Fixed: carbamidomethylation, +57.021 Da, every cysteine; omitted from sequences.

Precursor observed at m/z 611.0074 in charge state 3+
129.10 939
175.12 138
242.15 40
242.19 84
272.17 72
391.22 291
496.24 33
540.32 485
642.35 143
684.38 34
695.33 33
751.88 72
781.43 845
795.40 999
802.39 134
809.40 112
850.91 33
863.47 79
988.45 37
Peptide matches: {"LKSTYTDKLPGQINPR": 0.90}
Modified residues: none
Calculated monoisotopic mass: 1829.9999 Da
Explained intensity: 34%
Backbone bonds with an ion: 6 of 15
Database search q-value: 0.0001
Organism: Pseudomonas putida
Stretches of unproven order: L1-K2, S3-D7, K8-L9, G11-N14
Explained peaks:
175.12 y1
242.19 b2
272.17 y2
391.22 y7^2
684.38 y6
781.43 y7
809.40 b7

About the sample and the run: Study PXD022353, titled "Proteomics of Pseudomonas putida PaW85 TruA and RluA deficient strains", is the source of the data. In terms of species, the sample is from Pseudomonas putida KT2440. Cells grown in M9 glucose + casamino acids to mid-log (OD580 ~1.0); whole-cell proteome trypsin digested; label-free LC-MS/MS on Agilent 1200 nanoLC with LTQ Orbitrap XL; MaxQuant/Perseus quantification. Recorded for this sample: strain: PaW85 (KT2440 isogenic); material: whole cells; genotype: wild type; medium: M9 glucose + casamino acids; time: mid-log phase. Enzyme: trypsin. These spectra were measured on LTQ Orbitrap XL.